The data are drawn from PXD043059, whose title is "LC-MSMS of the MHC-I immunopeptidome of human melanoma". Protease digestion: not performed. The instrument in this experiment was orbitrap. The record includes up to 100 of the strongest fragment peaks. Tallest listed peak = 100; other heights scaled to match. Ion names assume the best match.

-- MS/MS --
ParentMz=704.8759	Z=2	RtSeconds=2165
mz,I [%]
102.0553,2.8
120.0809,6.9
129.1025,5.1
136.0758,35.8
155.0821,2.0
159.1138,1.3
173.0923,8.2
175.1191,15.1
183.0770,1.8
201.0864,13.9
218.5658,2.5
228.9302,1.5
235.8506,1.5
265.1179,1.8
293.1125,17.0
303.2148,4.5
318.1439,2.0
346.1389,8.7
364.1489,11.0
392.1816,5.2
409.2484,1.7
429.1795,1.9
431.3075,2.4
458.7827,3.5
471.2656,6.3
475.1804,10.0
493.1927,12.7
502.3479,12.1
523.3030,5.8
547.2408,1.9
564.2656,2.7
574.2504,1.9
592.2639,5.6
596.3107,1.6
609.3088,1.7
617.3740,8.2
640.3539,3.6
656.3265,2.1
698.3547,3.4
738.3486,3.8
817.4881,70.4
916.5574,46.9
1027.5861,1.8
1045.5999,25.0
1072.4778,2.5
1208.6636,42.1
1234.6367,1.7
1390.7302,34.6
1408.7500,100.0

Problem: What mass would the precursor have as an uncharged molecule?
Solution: Computed: 1407.737 Da. Method: (m/z − 1.00728) × 2.

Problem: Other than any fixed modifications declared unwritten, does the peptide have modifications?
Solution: No modification to report.

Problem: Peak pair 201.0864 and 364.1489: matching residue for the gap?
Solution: It works out to 163.0625, which fits tyrosine (Y) (residue mass 163.0633).

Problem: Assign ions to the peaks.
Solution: y1 +R 175.12 | y2 +K 303.21 | y3 +K 431.31 | y4 +A 502.35 | y5 +D 617.37 | y7 +LS 817.49 | y7^2 409.25 | y8 +V 916.56 | y8^2 458.78 | y9 +E 1045.60 | y9^2 523.30 | y10 +Y 1208.66 | y11^2 +A 640.35 | b2 +EA 201.09 | b3 +Y 364.15 | b4 +E 493.19 | b5 +V 592.26 | b11 1234.64 | y9-18 1027.59 | b2-18 183.08 | b3-18 346.14 | b4-18 475.18 | b5-18 574.25 | b11-17^2 609.31 | a1 102.06 | a2 173.09 | a5 564.27 | precursor 1408.75 | internal-YE-28 265.12 | internal-YE 293.11 | internal-YEV 392.18 | Y immonium 136.08

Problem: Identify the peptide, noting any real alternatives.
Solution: EAYEVLSDAKKR - confident, 99%

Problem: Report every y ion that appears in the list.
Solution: y1, y2, y3, y4, y5, y7, y8, y9, y10 and y11.

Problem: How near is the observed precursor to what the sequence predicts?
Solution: m/z calculated: 704.8752. Resulting error: +1.0 ppm.